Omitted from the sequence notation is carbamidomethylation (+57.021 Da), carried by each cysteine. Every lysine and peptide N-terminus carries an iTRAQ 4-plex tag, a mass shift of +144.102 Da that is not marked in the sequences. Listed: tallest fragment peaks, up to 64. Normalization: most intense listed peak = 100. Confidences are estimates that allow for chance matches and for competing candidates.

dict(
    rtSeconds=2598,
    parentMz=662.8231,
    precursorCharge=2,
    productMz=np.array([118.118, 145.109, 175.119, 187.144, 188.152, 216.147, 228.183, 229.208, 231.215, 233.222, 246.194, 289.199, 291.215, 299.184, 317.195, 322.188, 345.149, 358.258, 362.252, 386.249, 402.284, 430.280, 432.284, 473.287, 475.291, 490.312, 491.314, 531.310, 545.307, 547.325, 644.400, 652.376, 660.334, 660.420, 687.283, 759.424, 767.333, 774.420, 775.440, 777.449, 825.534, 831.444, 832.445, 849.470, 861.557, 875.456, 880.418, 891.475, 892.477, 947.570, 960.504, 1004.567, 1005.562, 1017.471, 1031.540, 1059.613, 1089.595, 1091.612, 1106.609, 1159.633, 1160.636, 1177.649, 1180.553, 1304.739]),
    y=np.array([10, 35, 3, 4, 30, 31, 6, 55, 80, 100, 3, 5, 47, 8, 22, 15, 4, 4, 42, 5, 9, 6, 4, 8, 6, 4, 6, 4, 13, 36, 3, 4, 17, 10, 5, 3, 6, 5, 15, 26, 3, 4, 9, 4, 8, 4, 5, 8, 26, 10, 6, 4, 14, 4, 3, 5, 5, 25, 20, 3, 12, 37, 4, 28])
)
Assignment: YHISQDDFR (prob. 0.90)
Calculated monoisotopic mass: 1323.6329 Da
Mass error: -1.0 ppm
Explained intensity: 7%
Cleavages seen: 5 of 8
Measured neutral mass: 1323.632 Da
Residues whose order the peaks leave open: S4-D7
Ions assigned: 145.11 (tag ion), 175.12 (y1), 322.19 (y2), 767.33 (y6), 880.42 (y7), 1017.47 (y8)

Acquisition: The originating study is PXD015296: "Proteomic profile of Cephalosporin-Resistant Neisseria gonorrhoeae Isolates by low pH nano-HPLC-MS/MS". Sample origin: Neisseria gonorrhoeae. Experimental condition: material: cells; medium: GC agar; time: 20 h growth; extract: whole-cell lysate, tryptic peptides; itraq channels: reference strain ATCC 49226 (114) and three cephalosporin-resistant clinical isolates (115, 116, 117). Proteins were subjected to digestion with trypsin. Data were collected on Q Exactive.